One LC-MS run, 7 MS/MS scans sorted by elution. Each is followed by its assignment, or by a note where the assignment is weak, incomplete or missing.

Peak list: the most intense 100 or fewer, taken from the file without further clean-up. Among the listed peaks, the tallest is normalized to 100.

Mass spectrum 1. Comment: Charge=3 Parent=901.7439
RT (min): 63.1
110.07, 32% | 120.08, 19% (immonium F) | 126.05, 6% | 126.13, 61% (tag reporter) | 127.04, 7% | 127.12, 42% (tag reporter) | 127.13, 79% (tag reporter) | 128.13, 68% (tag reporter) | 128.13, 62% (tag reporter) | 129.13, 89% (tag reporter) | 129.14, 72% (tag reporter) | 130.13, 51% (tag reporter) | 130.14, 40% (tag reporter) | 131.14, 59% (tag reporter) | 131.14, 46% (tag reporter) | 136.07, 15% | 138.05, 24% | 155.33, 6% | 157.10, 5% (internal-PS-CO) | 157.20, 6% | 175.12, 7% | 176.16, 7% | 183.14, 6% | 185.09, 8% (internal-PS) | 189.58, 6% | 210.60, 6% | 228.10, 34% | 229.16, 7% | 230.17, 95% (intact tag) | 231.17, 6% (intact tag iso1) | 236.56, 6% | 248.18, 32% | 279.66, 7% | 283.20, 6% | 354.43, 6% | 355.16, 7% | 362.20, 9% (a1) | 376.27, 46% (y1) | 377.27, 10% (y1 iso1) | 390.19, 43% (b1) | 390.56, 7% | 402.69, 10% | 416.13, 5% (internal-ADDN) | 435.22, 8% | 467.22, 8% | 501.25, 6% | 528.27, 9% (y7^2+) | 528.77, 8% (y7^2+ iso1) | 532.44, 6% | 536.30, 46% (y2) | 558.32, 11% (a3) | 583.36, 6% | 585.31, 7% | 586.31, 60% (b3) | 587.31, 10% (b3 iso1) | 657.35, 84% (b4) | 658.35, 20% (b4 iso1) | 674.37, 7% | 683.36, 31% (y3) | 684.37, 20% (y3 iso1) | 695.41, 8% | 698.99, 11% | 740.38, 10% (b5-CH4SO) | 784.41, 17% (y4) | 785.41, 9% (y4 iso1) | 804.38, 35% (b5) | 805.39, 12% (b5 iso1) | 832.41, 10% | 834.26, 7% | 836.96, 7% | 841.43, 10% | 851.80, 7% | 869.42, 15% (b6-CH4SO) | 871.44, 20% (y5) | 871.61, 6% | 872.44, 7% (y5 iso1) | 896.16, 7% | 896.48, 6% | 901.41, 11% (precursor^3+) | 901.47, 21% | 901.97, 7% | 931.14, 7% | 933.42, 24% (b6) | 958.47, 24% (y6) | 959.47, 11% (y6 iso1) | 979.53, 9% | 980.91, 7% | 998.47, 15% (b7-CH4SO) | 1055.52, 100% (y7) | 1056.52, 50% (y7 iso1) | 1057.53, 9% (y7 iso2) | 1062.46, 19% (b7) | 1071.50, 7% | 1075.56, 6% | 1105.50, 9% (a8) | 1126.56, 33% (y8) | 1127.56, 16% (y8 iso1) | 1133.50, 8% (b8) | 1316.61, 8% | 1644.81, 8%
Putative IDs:
- (+229.16)-C(+57.02)PVAM(+15.99)EEADDNVAPSSTFC(+57.02)K(+229.16) with an M+1 precursor | very high, 98%
Monoisotopic mass: 2701.2439 Da
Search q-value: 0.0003
Protein's organism: Mus musculus

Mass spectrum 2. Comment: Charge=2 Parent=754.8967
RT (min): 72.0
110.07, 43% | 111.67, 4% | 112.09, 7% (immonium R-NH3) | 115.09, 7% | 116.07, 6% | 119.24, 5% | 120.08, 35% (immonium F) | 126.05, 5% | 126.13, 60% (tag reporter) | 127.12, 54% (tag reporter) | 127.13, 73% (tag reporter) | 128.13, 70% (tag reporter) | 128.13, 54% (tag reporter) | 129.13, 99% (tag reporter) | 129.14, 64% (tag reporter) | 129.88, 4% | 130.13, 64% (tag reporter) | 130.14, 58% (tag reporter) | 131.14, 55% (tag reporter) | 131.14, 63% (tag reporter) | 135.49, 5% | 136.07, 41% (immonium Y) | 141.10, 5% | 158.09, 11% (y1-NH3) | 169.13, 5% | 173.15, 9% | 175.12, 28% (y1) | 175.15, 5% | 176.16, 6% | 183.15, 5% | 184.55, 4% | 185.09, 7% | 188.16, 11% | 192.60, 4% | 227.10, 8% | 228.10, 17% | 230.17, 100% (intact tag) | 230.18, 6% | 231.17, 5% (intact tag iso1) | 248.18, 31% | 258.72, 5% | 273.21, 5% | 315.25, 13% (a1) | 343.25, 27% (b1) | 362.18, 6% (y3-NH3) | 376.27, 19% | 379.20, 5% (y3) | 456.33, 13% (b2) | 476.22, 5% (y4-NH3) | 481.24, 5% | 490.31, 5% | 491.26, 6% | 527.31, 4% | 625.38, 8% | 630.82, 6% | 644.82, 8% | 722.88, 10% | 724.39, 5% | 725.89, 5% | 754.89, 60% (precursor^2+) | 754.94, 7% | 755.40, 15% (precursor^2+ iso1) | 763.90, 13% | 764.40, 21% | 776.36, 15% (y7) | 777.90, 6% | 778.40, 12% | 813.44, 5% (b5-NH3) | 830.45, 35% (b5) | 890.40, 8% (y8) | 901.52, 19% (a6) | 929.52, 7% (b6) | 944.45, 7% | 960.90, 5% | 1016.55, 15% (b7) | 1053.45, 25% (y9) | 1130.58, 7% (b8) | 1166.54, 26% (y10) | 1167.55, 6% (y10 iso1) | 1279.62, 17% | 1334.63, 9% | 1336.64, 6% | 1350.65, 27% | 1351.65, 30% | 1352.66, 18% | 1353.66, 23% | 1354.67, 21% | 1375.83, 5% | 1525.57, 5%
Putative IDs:
- (+229.16)-LLYNN(-17.03)VSNFGR | low, 55%
- (+229.16)-LLYN(-17.03)NVSNFGR | very low, 20%

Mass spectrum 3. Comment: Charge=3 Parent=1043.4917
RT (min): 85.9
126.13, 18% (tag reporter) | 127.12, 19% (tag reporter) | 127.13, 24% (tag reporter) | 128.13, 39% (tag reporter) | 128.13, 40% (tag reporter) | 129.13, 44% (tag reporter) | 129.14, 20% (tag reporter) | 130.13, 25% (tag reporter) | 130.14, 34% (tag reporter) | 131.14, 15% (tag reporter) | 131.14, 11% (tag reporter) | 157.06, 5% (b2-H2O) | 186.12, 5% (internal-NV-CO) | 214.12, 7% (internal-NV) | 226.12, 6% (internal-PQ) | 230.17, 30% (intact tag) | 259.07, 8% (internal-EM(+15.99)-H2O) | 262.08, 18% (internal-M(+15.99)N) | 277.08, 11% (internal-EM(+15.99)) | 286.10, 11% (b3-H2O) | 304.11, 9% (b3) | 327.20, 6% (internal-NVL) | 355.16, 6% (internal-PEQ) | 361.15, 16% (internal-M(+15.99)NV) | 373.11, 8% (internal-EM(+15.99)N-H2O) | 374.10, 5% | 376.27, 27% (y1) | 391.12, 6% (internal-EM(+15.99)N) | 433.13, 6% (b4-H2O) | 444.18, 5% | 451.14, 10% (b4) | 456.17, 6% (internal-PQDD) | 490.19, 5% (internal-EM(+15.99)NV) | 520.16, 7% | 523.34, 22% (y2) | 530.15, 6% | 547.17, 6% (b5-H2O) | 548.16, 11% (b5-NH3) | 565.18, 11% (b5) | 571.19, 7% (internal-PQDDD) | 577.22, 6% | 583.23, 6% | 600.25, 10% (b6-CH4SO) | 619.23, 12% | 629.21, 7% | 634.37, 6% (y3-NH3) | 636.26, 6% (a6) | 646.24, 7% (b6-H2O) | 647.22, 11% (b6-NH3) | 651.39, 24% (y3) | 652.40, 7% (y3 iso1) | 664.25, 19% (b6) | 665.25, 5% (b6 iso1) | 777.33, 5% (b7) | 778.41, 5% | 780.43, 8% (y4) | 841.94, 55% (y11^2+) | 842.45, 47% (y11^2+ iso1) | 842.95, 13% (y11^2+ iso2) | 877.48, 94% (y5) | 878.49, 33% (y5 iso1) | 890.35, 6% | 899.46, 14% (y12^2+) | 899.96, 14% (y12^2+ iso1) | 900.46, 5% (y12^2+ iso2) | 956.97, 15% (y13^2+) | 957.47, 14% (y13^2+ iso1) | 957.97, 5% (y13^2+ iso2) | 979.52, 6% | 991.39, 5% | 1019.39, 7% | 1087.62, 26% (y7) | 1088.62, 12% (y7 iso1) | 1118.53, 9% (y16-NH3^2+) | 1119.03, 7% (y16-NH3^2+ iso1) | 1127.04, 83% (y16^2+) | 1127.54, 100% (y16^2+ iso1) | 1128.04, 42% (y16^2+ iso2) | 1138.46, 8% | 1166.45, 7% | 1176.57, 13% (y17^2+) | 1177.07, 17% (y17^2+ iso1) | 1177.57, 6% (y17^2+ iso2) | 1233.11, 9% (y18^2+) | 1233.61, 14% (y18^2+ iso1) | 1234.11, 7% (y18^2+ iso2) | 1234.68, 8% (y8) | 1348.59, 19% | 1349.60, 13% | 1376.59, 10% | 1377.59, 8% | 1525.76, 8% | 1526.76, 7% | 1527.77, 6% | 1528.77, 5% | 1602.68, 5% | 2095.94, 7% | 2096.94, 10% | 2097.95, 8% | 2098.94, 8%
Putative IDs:
- SSEM(+15.99)NVLVPQDDDYREFPIPEQFK(+229.16) | very high, 99%
Monoisotopic mass: 3127.5011 Da
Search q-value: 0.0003
Protein's organism: Mus musculus

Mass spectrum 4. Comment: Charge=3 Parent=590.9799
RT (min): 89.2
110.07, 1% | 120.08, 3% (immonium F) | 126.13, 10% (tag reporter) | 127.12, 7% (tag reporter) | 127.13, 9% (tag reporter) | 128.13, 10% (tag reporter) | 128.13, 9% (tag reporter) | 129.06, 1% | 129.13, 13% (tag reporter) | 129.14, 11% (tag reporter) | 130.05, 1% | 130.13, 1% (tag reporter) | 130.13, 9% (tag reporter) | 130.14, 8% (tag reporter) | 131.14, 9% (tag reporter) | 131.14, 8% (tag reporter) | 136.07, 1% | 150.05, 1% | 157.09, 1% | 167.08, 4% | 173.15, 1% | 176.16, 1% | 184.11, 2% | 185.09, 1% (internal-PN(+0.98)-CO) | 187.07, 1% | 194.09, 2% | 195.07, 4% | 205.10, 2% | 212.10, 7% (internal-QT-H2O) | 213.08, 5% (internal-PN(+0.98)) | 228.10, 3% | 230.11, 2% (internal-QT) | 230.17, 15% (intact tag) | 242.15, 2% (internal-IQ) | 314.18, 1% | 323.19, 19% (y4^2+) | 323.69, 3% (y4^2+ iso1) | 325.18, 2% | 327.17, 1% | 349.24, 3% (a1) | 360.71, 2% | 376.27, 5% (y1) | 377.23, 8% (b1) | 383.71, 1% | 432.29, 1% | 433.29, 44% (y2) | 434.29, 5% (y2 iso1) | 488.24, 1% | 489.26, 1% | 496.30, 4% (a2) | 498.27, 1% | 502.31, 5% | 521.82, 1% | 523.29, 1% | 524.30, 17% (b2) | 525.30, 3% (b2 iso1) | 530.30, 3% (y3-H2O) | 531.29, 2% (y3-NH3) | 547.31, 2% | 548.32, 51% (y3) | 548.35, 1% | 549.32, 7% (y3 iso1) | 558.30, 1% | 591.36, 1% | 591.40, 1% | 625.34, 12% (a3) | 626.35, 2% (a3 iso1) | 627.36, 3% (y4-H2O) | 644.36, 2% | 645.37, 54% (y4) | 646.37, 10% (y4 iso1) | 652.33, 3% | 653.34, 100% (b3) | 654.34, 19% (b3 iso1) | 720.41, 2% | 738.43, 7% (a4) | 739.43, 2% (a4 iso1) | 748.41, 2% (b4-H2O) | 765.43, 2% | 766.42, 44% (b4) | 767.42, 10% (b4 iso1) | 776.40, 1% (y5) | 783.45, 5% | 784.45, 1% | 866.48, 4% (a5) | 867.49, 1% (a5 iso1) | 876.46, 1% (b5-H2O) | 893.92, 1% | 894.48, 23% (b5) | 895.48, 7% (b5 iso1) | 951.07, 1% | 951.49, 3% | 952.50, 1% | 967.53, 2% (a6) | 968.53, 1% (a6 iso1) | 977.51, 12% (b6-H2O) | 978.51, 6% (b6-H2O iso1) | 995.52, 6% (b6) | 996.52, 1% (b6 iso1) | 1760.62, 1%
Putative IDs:
- (+229.16)-FFEIQTMPN(+0.98)GK(+229.16) | very high, 99%
Monoisotopic mass: 1769.9428 Da
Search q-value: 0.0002
Protein's organism: Mus musculus

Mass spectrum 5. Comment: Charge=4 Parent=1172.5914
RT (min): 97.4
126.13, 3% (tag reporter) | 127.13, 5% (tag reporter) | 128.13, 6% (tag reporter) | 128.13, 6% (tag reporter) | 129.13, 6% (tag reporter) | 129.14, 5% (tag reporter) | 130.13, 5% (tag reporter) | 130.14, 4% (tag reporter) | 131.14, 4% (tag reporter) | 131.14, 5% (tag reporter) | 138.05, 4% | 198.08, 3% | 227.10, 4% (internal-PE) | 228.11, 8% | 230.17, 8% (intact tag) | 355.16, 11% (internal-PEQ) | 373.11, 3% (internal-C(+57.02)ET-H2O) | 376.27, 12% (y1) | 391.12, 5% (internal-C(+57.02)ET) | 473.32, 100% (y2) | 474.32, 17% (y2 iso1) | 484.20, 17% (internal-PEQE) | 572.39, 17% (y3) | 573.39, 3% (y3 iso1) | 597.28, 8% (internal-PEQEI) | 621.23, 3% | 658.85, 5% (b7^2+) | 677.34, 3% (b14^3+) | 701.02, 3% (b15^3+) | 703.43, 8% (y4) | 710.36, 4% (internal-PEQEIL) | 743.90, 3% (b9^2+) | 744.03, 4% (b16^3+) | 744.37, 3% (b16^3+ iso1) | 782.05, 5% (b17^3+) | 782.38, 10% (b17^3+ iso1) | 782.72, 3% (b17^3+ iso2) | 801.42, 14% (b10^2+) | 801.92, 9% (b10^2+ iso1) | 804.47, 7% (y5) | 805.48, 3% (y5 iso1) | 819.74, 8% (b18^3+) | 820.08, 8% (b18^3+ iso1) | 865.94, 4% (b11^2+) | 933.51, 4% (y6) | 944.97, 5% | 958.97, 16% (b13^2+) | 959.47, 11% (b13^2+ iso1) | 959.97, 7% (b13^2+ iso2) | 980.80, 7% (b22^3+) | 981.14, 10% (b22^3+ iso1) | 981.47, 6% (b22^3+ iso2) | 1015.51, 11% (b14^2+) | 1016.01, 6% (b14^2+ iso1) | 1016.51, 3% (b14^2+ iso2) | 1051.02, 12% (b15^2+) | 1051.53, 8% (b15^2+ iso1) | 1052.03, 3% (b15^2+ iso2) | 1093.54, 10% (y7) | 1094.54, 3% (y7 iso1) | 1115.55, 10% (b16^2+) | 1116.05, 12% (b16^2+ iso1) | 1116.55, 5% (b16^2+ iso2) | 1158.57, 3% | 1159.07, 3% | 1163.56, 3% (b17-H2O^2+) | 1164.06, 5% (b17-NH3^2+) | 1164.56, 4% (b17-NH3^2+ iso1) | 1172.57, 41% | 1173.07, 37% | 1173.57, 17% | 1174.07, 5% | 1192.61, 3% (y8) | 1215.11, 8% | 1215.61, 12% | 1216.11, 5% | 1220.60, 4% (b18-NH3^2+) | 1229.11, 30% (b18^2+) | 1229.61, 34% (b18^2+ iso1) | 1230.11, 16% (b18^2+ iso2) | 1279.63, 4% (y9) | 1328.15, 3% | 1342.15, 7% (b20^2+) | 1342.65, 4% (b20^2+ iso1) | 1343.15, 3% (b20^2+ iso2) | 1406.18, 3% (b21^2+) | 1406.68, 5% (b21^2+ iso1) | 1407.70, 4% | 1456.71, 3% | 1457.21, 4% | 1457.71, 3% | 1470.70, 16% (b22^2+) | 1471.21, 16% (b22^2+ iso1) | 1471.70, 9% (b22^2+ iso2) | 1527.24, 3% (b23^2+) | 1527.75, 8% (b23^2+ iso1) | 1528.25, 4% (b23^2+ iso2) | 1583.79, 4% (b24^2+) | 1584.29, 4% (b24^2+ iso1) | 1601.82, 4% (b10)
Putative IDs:
- (+229.16)-EK(+229.16)EERGEAVDEGEIAENLPEQEILIQSVC(+57.02)ETMVPK(+229.16) with an M+1 precursor | high, 95%
- (+229.16)-EK(+229.16)EERGEAVDEGEIAENLPEQEILIQ(+0.98)SVC(+57.02)ETMVPK(+229.16) | very low, 5%
Monoisotopic mass: 4685.4024 Da
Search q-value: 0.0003
Protein's organism: Mus musculus

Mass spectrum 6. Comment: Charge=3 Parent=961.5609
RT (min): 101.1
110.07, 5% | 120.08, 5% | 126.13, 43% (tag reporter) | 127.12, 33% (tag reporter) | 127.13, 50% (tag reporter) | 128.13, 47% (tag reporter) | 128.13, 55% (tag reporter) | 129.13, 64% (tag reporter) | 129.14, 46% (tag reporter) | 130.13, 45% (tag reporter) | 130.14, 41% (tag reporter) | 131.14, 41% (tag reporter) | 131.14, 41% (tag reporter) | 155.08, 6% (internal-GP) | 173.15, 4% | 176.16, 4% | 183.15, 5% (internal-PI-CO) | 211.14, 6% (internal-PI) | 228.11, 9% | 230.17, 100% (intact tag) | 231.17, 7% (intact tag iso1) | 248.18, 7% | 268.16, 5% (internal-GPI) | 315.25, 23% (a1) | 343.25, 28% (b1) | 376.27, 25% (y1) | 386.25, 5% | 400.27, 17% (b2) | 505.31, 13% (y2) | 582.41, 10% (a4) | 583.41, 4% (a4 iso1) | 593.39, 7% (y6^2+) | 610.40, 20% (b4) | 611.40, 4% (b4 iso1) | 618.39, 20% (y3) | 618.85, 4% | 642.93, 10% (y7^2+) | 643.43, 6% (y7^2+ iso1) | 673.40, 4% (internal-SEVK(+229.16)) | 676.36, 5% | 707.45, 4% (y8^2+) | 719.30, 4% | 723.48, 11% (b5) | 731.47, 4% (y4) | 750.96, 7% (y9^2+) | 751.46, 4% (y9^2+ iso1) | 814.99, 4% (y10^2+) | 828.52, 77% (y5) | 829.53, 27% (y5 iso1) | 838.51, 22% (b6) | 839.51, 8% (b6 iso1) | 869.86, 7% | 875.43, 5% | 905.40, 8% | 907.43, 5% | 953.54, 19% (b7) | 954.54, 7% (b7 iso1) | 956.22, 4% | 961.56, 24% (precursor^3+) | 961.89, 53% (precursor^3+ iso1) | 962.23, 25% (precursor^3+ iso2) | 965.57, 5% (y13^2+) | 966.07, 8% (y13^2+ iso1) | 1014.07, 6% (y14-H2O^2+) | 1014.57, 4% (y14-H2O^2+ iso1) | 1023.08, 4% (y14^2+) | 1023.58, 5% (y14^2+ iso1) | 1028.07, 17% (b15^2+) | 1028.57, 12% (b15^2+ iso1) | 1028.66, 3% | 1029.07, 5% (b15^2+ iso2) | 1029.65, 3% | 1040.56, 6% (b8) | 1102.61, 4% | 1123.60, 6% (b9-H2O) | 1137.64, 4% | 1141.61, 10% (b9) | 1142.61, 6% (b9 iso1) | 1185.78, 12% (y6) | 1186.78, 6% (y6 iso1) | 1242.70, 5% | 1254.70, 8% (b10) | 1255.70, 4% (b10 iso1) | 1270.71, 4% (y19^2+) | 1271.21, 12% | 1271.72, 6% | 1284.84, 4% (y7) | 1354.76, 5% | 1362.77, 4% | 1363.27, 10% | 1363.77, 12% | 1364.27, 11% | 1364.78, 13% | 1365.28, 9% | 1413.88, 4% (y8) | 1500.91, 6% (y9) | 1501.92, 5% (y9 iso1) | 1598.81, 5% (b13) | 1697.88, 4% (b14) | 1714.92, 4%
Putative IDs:
- (+229.16)-IGPILDN(+0.98)STLQSEVK(+229.16)PILEK(+229.16) | very high, 99%
Monoisotopic mass: 2881.6985 Da
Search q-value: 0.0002
Protein's organism: Mus musculus

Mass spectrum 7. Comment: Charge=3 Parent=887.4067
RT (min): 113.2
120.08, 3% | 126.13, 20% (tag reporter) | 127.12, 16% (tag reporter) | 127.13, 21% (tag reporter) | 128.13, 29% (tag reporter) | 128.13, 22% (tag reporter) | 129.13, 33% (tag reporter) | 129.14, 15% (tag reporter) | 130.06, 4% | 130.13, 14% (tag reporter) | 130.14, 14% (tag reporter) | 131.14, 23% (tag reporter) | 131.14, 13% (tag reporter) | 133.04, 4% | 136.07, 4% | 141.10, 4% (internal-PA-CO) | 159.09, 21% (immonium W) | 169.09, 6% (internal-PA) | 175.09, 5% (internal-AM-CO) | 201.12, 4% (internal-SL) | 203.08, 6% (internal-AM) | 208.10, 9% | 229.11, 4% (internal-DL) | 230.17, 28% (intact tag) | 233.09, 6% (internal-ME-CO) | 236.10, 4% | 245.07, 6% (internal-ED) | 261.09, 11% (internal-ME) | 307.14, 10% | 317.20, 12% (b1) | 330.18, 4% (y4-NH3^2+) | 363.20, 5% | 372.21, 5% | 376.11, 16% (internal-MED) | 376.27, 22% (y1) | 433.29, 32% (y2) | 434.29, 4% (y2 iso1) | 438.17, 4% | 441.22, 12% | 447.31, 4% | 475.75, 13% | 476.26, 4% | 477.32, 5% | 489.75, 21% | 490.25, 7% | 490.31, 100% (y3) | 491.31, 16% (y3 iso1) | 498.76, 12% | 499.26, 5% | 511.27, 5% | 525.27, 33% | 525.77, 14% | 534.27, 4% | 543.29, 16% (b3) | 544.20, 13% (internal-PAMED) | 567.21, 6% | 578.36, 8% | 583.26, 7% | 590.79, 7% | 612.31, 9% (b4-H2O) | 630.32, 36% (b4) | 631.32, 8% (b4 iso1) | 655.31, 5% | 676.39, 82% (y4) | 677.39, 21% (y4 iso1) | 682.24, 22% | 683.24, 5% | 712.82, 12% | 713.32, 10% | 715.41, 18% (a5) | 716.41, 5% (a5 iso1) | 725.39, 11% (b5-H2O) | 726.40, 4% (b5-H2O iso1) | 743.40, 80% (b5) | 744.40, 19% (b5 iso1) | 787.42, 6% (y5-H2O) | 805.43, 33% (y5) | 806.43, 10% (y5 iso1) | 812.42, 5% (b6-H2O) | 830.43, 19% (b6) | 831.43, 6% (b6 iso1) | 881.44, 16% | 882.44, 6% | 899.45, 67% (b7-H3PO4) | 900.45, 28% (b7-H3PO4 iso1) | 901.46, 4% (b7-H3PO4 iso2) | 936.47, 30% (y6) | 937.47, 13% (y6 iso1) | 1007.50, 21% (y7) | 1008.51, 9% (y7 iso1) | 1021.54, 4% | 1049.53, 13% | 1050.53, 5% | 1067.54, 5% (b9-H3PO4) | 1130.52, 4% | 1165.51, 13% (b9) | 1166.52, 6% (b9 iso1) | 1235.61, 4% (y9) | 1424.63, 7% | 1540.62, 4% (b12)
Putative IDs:
- (+229.16)-SPESLSS(+79.97)PAMEDLAMEWGGK(+229.16) | very high, 99%
Monoisotopic mass: 2659.2317 Da
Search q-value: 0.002
Protein's organism: Mus musculus

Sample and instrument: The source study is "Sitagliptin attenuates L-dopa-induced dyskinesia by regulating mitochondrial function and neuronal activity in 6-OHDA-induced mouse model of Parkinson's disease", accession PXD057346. The sample originates from Mus musculus. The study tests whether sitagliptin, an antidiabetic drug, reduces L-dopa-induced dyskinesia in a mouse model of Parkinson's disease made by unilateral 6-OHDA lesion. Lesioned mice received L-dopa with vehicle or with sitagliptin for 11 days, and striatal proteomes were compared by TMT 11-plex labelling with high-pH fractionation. Experimental condition: run type: fraction series; material: striatum; mixed conditions: vehicle + L-dopa and sitagliptin + L-dopa; fraction: fraction 09. The proteins had been digested by trypsin. Spectra from Orbitrap Exploris 240, fragmentation method HCD.